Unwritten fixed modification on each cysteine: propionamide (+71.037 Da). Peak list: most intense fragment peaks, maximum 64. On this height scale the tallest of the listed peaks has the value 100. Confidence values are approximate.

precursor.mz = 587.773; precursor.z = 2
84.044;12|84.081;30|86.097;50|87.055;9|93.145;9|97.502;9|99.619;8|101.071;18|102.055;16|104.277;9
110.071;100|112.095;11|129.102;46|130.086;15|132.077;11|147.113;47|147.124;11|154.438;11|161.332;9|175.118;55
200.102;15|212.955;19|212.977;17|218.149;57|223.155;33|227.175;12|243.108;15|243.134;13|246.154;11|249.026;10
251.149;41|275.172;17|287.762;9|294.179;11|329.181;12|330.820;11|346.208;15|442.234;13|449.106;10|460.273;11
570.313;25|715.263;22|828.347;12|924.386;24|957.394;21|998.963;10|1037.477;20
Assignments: 147.11 y1 | 218.15 y2 | 460.27 y4 | 924.39 y8 | 1037.48 y9 | 251.15 b2 | 715.26 b6 | 828.35 b7 | 957.39 b8 | 129.10 y1-H2O | 130.09 y1-NH3 | 329.18 y3-H2O | 223.16 a2 | 243.13 int LE | 84.04 imm. E-H2O | 84.08 imm. K-NH3 | 86.10 imm. L/I | 102.06 imm. E | 110.07 imm. H
Potential peptides:
- HLDM[Dioxidation]ADLEAK, 0.90
Calculated monoisotopic mass: 1173.5336 Da
Intensity explained: 60%
Protein's organism: Bos taurus

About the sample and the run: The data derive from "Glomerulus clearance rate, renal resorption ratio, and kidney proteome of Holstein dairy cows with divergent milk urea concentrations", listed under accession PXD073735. This sample is of Bos taurus origin. Recorded for this sample: strain: German Holstein; material: kidney cortex and medulla; medium: total mixed ration, 15% crude protein. Protease for the digest: trypsin. What were the spectra measured on? Q Exactive HF.